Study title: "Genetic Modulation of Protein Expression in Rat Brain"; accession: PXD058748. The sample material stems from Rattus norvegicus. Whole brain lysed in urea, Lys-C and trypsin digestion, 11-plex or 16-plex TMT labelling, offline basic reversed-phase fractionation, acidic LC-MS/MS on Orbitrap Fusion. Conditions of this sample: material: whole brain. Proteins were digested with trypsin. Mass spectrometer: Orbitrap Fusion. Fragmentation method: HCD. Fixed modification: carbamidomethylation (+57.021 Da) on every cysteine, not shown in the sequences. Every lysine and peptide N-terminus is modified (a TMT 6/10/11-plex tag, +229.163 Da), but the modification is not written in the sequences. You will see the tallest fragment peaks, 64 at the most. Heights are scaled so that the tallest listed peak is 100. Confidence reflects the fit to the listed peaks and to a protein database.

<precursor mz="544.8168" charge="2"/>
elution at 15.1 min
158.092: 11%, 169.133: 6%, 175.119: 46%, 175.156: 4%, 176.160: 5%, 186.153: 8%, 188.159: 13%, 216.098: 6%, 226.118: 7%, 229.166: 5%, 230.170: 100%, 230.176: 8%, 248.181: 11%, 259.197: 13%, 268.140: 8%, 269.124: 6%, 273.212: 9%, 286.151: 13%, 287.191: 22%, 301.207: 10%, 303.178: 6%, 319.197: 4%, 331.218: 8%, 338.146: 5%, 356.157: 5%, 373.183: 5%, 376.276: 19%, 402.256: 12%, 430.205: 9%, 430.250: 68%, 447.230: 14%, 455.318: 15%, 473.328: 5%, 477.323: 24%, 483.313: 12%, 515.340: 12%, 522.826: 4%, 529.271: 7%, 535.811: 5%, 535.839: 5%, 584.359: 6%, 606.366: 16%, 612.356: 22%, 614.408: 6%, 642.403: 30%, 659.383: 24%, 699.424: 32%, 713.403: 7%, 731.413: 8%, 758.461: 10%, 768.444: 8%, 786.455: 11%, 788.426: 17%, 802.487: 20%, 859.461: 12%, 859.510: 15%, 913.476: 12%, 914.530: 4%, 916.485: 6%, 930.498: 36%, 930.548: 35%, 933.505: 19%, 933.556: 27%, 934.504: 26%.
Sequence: AEIVGSQR [98%]
Modifications: only the fixed ones; Monoisotopic mass: 1087.6189 Da; Error: +0.2 ppm; Share of listed intensity explained: 48%; Bonds covered: 6 of 7; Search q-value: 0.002; Protein: Threonine synthase-like 1 (Thnsl1, E9PTK4); Organism: Rattus norvegicus; Neutral mass: 1087.619 Da; Residues whose order the peaks leave open: I3-V4
Labelled peaks: 158.092 = y1-NH3 | 175.119 = y1 | 230.170 = cleaved tag | 273.212 = a1 | 286.151 = y2-NH3 | 301.207 = b1 | 303.178 = y2 | 373.183 = y3-NH3 | 402.256 = a2 | 430.205 = y4-NH3 | 430.250 = b2 | 447.230 = y4 | 515.340 = a3 | 529.271 = y5-NH3 | 535.811 = parent-H2O++ | 614.408 = a4 | 642.403 = b4 | 659.383 = y6 | 699.424 = b5 | 758.461 = a6 | 768.444 = b6-H2O | 786.455 = b6 | 788.426 = y7